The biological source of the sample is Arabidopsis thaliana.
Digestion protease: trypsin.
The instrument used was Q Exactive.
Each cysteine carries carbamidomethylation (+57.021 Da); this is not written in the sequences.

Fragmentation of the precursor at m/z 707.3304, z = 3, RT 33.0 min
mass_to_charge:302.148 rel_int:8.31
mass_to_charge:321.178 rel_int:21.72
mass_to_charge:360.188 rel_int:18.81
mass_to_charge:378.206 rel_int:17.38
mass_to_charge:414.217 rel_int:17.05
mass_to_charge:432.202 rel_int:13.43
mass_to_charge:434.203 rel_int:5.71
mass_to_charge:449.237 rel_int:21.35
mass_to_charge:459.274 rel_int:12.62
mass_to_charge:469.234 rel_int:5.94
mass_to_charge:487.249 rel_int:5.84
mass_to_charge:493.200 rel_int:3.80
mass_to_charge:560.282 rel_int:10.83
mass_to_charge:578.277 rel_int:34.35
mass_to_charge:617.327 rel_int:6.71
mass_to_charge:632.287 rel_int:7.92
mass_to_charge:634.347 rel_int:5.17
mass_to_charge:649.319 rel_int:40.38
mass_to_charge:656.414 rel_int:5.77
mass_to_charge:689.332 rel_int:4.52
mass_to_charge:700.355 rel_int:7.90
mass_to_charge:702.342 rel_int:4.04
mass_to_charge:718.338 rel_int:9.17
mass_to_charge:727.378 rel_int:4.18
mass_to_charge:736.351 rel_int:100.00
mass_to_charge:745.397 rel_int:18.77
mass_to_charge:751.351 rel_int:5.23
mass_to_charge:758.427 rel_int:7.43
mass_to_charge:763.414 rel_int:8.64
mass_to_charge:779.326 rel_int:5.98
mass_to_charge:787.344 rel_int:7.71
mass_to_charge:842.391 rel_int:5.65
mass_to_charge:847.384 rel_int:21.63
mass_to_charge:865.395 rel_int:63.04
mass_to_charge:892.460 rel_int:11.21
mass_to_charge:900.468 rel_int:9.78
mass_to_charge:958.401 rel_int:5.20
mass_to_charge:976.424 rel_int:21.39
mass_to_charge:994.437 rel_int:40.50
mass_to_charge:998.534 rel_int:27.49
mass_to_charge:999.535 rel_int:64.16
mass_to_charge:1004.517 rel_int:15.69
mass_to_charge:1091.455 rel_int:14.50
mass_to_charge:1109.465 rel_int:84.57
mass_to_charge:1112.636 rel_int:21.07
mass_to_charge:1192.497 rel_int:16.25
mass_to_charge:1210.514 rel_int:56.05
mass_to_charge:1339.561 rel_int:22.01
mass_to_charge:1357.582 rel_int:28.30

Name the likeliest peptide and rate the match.
LYTVTGQFTDEESAEQSSK (prob. 0.99)

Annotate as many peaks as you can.
y3 = 321.178 | y4 = 449.237 | y5 = 578.277 | y6 = 649.319 | y7 = 736.351 | y8 = 865.395 | y9 = 994.437 | y10 = 1109.465 | y11 = 1210.514 | y12 = 1357.582 | b3 = 378.206 | y6-NH3 = 632.287 | y7-H2O = 718.338 | y8-H2O = 847.384 | y9-H2O = 976.424 | y10-H2O = 1091.455 | y11-H2O = 1192.497 | y12-H2O = 1339.561 | b6-H2O = 617.327 | b7-H2O = 745.397 | b8-H2O = 892.460 | internal TGQF = 434.203